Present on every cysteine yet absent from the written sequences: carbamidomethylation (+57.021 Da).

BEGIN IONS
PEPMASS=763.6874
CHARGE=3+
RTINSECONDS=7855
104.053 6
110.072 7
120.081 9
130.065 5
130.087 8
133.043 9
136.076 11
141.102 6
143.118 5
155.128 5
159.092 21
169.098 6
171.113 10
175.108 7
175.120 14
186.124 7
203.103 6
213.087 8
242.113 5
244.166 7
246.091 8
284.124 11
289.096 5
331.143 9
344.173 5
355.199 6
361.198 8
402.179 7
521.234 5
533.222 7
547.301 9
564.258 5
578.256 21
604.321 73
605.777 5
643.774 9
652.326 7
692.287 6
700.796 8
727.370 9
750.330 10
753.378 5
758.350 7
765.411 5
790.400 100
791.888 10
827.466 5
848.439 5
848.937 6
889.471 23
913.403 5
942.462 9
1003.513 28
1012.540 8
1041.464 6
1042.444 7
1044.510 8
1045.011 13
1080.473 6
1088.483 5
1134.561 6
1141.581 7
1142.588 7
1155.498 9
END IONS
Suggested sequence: IGCAIHTCQNMNVWGSVWR (confidence 99%)
Chemical formula: C98H149N31O27S3
Error: +0.1 ppm
Explained intensity: 65%
Backbone bonds with an ion: 16 of 18
Source protein: Peptidase inhibitor 15 (PI15, O43692)
Location: 184-202
Protein's organism: Homo sapiens
Measured neutral mass: 2288.040 Da
Order not fixed by the main ion series: I5-H6, S16-V17
Labelled peaks: 175.120 y1; 361.198 y2; 547.301 y4; 604.321 y5; 790.400 y6; 889.471 y7; 1003.513 y8; 1134.561 y9; 1088.483 y18(2+); 171.113 b2; 331.143 b3; 402.179 b4; 652.326 b6; 753.378 b7; 913.403 b8; 1041.464 b9; 521.234 b9(2+); 1155.498 b10; 578.256 b10(2+); 643.774 b11(2+); 700.796 b12(2+); 750.330 b13(2+); 344.173 y2-NH3; 692.287 b12-NH3(2+); 143.118 a2; 246.091 int NM; 289.096 int CQ; 104.053 imm M; 110.072 imm H; 133.043 imm C(cam); 159.092 imm W

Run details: Sample source (organism): Homo sapiens. The sample: material: prostate tissue (FFPE radical prostatectomy); extract: whole cell protein extract, SAX fractionated; method: Super-SILAC spike-in reference, Q Exactive. Enzymatic digestion was performed using trypsin. Ions fragmented via HCD.